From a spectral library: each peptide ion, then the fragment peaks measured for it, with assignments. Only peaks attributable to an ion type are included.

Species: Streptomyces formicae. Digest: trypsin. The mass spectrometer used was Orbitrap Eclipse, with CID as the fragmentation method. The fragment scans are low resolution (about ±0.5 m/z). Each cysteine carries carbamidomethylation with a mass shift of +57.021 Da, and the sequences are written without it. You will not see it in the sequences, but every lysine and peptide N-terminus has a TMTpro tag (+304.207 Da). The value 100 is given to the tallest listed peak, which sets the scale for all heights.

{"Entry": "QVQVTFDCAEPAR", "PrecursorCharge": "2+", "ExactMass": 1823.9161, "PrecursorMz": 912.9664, "mzs": [326.3,343.2,433.3,504.4,532.3,543.3,632.5,660.4,685.3,686.3,703.3,704.4,759.5,760.4,818.3,860.5,903.9,965.4,966.4,989.6,1007.5,1066.5,1067.4,1122.6,1165.5,1275.5,1276.6,1277.6,1282.7,1293.6,1294.5,1353.7,1392.7,1393.6,1454.7,1465.8,1482.7,1483.7,1579.9,1650.8], "intensities": [5,15,39,5,24,4,2,25,3,6,100,12,38,2,10,16,9,10,2,6,7,48,5,91,32,4,9,3,6,50,5,13,52,8,3,3,67,10,2,6], "label": ["y3-NH3","y3","b1","a2","b2","y5","a3","b3","y6-H2O","y6-NH3","y6","y6 isotope","b4","b4 isotope","y7","b5","parent-H2O 2+","y8","y8 isotope","b6-H2O","b6","y9","y9 isotope","b7","y10","y11-H2O","y11-NH3","y11-NH3 isotope","b8","y11","y11 isotope","b9","y12","y12 isotope","a10","b10-NH3","b10","b10 isotope","b11","b12"]}
How sure: 99%

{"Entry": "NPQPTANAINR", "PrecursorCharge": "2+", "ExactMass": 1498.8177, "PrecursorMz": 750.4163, "mzs": [419.3,420.1,587.3,616.4,627.3,644.4,658.4,759.4,856.5,857.5,1063.5,1064.5,1081.6,1082.5,1098.6,1211.7,1325.7,1326.7], "intensities": [48,3,2,4,2,23,3,4,31,4,2,3,100,22,3,5,6,2], "label": ["b1","b1 isotope","y5","a3","b3-NH3","b3","y6","y7","y8","y8 isotope","y10-H2O","y10-NH3","y10","y10 isotope","b8","b9","b10","b10 isotope"]}
How sure: 99%

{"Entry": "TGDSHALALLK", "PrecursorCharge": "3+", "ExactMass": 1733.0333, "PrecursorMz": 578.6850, "mzs": [401.7,437.2,451.3,493.9,529.3,564.4,565.4,585.8,642.4,677.5,678.5,748.6,749.5,802.5,861.6,862.7,932.6], "intensities": [7,26,47,48,100,43,7,30,37,22,5,15,4,2,7,2,3], "label": ["b5 2+","b6 2+","y1","b7 2+","b8 2+","y2","y2 isotope","b9 2+","b10 2+","y3","y3 isotope","y4","y4 isotope","b5","y5","y5 isotope","y6"]}
How sure: 99%